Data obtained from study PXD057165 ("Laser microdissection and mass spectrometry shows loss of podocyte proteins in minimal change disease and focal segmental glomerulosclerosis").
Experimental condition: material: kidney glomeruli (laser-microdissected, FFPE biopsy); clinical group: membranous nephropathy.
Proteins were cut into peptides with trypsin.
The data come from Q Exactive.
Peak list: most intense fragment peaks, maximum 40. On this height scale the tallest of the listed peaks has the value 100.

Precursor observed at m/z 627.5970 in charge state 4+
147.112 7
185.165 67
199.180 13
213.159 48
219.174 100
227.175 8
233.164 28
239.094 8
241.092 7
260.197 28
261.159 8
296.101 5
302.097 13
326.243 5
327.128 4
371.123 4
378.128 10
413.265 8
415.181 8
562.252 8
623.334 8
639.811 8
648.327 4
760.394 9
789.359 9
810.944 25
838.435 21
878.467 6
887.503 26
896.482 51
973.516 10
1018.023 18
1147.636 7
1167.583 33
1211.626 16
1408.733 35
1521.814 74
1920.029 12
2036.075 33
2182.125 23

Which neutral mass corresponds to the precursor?
From (m/z − 1.00728) × 4 we get 2506.359 Da.

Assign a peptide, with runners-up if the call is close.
{"VLLFDDALVLLQGHNVHTFDLK": "99%"}

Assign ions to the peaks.
147.112 = y1, 185.165 = a2, 199.180 = int(LL-CO), 213.159 = b2, 227.175 = int(LL), 233.164 = int(LF-CO), 260.197 = y2, 261.159 = int(LF), 302.097 = int(DDA), 326.243 = b3, 378.128 = int(FDD), 415.181 = int(DDAL), 623.334 = y5, 639.811 = y11-NH3²⁺, 648.327 = y11²⁺, 760.394 = y6, 810.944 = y14²⁺, 973.516 = y8, 1018.023 = y18²⁺, 1167.583 = y10, 1408.733 = y12, 1521.814 = y13, 1920.029 = y17, 2182.125 = y19

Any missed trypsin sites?
It has none.